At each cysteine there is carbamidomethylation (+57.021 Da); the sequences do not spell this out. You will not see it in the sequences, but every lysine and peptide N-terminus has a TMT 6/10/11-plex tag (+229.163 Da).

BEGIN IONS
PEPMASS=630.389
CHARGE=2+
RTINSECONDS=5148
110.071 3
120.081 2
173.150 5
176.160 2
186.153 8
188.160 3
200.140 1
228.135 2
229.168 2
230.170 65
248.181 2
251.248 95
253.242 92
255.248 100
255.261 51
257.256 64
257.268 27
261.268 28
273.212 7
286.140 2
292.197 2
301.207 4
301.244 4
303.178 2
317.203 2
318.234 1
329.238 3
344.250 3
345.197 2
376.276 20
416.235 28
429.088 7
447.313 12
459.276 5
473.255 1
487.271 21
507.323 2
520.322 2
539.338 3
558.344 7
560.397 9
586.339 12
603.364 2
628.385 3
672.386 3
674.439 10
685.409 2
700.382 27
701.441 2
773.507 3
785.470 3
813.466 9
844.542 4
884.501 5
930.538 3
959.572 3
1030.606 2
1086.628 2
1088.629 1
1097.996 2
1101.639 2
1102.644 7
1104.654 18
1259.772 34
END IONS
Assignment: ADAVNLAK
Estimated confidence: 0.99
Calculated monoisotopic mass: 1258.7651 Da; Cleavages seen: 7 of 7; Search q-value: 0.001; Peptide ends: one end was not made by the enzyme; Residues the ladder does not order: none
Interpreted peaks: 230.170: tag ion, 1259.772: precursor, 416.235: b2, 700.382: b5, 487.271: b3, 376.276: y1, 447.313: y2, 586.339: b4, 674.439: y4, 813.466: b6, 560.397: y3, 273.212: a1, 558.344: a4, 459.276: a3, 884.501: b7, 301.207: b1, 844.542: y6, 785.470: a6, 773.507: y5, 672.386: a5, 959.572: y7, 286.140: internal DAV

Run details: The sample was taken from Cyprinodon variegatus. Protease for the digest: trypsin. The instrument in this experiment was LTQ Orbitrap Elite.